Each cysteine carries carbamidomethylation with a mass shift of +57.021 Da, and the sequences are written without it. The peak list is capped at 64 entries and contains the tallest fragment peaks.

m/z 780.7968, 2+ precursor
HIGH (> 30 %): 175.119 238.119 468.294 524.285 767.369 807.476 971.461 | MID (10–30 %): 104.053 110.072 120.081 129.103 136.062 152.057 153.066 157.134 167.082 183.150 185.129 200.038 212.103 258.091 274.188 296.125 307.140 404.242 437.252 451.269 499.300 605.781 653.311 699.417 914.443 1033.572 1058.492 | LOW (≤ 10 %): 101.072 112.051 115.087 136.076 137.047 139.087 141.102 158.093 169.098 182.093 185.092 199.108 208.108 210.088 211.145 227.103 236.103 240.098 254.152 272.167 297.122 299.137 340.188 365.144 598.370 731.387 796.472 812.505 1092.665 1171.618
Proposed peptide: MGS[Phospho]M[Oxidation]SGFNESYVR, 0.95
Formula: C61H94N17O25PS2 | Precursor error: +0.3 ppm | Residues the ladder does not order: M1-M4, N8-E9
Identified fragments:
m/z 104.053: immonium M
m/z 120.081: immonium F
m/z 136.076: immonium Y
m/z 158.093: y1-NH3+
m/z 175.119: y1+
m/z 258.091: b3-H3PO4+
m/z 274.188: y2+
m/z 437.252: y3+
m/z 524.285: y4+
m/z 767.369: y6+
m/z 914.443: y7+
m/z 971.461: y8+
m/z 1058.492: y9+

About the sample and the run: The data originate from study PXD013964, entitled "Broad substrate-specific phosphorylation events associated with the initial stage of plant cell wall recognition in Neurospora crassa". Sampled organism(s): Neurospora crassa. Sample details: strain: FGSC 2489; genotype: wild type; medium: Vogel's salts, pre-grown on 2% sucrose; treatment: D-xylose; dose: 2 mM; time: 2 minute; extract: IMAC phosphopeptide enrichment. Proteolysis: trypsin. MS/MS acquired on Q Exactive.